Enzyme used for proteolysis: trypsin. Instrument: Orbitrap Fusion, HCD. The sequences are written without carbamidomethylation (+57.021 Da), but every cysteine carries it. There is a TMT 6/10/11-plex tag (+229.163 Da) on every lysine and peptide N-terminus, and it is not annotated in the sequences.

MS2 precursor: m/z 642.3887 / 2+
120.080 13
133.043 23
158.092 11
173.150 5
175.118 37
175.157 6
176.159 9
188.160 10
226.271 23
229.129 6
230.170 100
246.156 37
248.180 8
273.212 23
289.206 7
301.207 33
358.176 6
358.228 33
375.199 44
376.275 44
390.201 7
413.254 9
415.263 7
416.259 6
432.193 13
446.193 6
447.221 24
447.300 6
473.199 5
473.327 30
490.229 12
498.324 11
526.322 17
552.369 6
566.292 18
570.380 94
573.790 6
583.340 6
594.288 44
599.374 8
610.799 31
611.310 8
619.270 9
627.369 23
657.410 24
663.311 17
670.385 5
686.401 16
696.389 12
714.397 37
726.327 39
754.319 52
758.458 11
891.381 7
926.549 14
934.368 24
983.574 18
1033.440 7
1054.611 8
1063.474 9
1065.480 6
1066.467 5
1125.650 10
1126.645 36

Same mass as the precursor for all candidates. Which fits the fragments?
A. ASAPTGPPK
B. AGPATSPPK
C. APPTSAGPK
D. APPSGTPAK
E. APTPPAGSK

Answer: B
The matched b and y ions number 7 for A, 12 for B, 4 for C, 3 for D and 3 for E.

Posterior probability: 99%
Peak annotations:
  230.17 tag ion
  273.21 a1
  301.21 b1
  358.23 b2
  376.28 y1
  473.33 y2
  498.32 a4
  526.32 b4
  552.37 y3-H2O
  570.38 y3
  599.37 a5
  627.37 b5
  657.41 y4
  686.40 a6
  696.39 b6-H2O
  714.40 b6
  758.46 y5
  926.55 y7
  983.57 y8